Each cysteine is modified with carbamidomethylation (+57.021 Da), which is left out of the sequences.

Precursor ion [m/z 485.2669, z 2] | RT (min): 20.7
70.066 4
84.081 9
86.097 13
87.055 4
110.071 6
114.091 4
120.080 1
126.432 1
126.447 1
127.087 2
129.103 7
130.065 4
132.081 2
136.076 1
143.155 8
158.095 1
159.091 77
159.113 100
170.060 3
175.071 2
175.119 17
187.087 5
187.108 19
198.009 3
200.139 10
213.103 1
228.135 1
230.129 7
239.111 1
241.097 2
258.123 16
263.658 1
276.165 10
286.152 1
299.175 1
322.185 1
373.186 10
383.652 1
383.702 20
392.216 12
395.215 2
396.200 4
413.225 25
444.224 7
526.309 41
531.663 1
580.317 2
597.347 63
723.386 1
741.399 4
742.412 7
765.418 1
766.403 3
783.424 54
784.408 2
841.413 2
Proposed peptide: SVWAIHTR [very high]
Modifications: none; Formula: C44H68N14O11; Mass error: +0.0 ppm; Species: Sordaria macrospora; Measured neutral mass: 968.519 Da; Order taken from the database: S1-V2
Fragment annotation:
  159.113 a2
  159.091 immonium W
  597.347 y5
  783.424 y6
  526.309 y4
  413.225 y3
  383.702 y6-NH3++
  187.108 b2
  175.119 y1
  258.123 internal WA
  86.097 immonium L/I
  392.216 y6++
  276.165 y2
  373.186 b3
  230.129 internal WA-CO
  444.224 b4
  110.071 immonium H
  396.200 y3-NH3
  766.403 y6-NH3
  580.317 y5-NH3
  395.215 y3-H2O
  263.658 y4++
  158.095 y1-NH3
  322.185 internal AIH
  765.418 y6-H2O
  239.111 internal HT
  299.175 y5++

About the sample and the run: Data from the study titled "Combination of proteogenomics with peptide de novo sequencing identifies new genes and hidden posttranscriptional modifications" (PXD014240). The sample was prepared from Sordaria macrospora. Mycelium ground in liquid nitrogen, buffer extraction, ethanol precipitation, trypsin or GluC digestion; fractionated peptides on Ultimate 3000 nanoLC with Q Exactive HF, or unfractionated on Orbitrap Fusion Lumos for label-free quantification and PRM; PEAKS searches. Conditions of this sample: strain: R19027 (wild type); genotype: wild type; genome: PRJNA391581; material: mycelium; time: 7 days; medium: BMM liquid medium; method: trypsin digestion, pH 8. Protease used: trypsin.